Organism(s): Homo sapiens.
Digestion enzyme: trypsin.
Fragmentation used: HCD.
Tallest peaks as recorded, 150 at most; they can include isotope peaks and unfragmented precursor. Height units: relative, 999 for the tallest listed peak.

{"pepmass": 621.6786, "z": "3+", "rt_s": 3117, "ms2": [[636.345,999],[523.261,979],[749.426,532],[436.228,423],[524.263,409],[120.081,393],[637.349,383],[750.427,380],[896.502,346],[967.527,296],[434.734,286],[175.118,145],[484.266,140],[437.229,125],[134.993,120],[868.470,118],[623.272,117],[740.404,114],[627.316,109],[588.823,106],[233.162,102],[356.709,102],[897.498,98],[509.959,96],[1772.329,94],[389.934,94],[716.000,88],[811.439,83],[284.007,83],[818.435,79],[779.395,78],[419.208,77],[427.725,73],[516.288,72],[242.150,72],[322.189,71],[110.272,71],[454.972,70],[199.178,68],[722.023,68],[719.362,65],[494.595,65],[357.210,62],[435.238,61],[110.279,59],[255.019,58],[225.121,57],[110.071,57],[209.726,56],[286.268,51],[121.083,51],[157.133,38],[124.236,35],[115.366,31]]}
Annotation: 175.12 -> y1; 322.19 -> y2; 436.23 -> y4; 523.26 -> y5; 636.35 -> y6; 749.43 -> y7; 896.50 -> y8; 811.44 -> y14++; 242.15 -> b2; 740.40 -> b6; 868.47 -> b7; 434.73 -> b7++; 967.53 -> b8; 484.27 -> b8++; 419.21 -> y4-NH3; 225.12 -> b2-NH3; 120.08 -> immonium F; 121.08 -> immonium F iso1; 435.24 -> b7++ iso1; 437.23 -> y4 iso1; 524.26 -> y5 iso1; 637.35 -> y6 iso1; 750.43 -> y7 iso1; 897.50 -> y8 iso1
Plausible peptides:
1) LQERNVQVFLISGGFR (near certain, 99%)
Formula: C84H135N25O23; Monoisotopic mass: 1862.0163 Da; Precursor error: -1.2 ppm; Bond coverage: 10 of 15; Protein's organism: Homo sapiens; Measured neutral mass: 1862.014 Da; Stretches of unproven order: L1-Q2, E3-V6